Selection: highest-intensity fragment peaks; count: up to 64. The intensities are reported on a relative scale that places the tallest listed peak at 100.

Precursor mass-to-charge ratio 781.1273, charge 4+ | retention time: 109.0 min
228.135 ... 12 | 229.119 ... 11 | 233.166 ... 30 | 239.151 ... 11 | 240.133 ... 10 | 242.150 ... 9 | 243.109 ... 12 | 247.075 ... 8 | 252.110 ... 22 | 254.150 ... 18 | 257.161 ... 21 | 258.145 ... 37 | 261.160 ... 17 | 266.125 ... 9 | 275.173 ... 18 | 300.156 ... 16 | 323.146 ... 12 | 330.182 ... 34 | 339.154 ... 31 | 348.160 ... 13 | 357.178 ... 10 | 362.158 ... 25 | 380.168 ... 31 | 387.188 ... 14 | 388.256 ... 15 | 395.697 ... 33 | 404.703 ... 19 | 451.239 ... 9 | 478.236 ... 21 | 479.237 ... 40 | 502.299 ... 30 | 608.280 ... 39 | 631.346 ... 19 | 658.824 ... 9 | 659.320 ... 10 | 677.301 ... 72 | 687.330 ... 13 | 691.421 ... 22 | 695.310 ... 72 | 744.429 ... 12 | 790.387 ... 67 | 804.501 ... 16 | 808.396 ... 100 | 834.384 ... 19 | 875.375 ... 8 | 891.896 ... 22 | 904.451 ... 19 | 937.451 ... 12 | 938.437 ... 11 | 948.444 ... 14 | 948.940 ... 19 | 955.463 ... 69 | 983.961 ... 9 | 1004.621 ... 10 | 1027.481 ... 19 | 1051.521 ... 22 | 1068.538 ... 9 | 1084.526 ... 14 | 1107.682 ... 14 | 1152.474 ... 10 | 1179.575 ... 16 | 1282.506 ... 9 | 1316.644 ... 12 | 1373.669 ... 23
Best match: HNQVESIFLSAIDMYGHQFC(cam)IENLQK, probability 99%
Calculated monoisotopic mass: 3120.4797 Da | Bonds covered: 22 of 25 | Protein's organism: Homo sapiens | Observed mass: 3120.480 Da | Order taken from the database: H1-N2, M14-Y15, Q25-K26
Interpreted peaks: 808.396 b7 | 677.301 b6-H2O | 695.310 b6 | 955.463 b8 | 790.387 b7-H2O | 479.237 b4 | 608.280 b5 | 258.145 y2-NH3 | 395.697 b7-H2O 2+ | 339.154 b6-H2O 2+ | 380.168 b3 | 502.299 y4 | 233.166 internal IF-CO | 362.158 b3-H2O | 1373.669 y11 | 1051.521 y8 | 252.110 b2 | 891.896 y14 2+ | 257.161 y2-H2O | 478.236 b8 2+ | 948.940 y15 2+ M+1 | 904.451 y7 | 631.346 y5 | 834.384 y13 2+ | 404.703 b7 2+ | 1027.481 y17 2+ | 275.173 y2 | 261.160 internal IF | 1179.575 y9 | 300.156 internal AID | 388.256 y3 | 387.188 internal SAID | 948.444 y15 2+ | 348.160 b6 2+ | 687.330 y11 2+ | 1316.644 y10 | 937.451 b8-H2O | 323.146 internal GHQ | 228.135 internal QV | 744.429 y6 | 243.109 internal NQ | 229.119 internal VE | 938.437 b8-NH3 | 659.320 y10 2+ M+1 | 357.178 internal QVE | 242.150 internal LQ | 451.239 a4 | 983.961 y16 2+ | 658.824 y10 2+ | 266.125 internal HQ | 1068.538 b9 | 247.075 internal DM

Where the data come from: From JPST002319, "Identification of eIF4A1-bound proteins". Sample from Homo sapiens. The study identifies proteins bound to the translation initiation factor eIF4A1 in HEK293 cells. Lysates from unlabelled naive cells and heavy-labelled cells expressing SBP-tagged eIF4A1 were subjected to streptavidin pulldown and pooled for a single SILAC LC-MS/MS analysis. Sample details: strain: HEK293; material: cells; extract: streptavidin pulldown; silac mix: light naive cells vs heavy SBP-tagged eIF4A1-expressing cells. The enzyme used for digestion was trypsin. Note that the instrument was Q Exactive.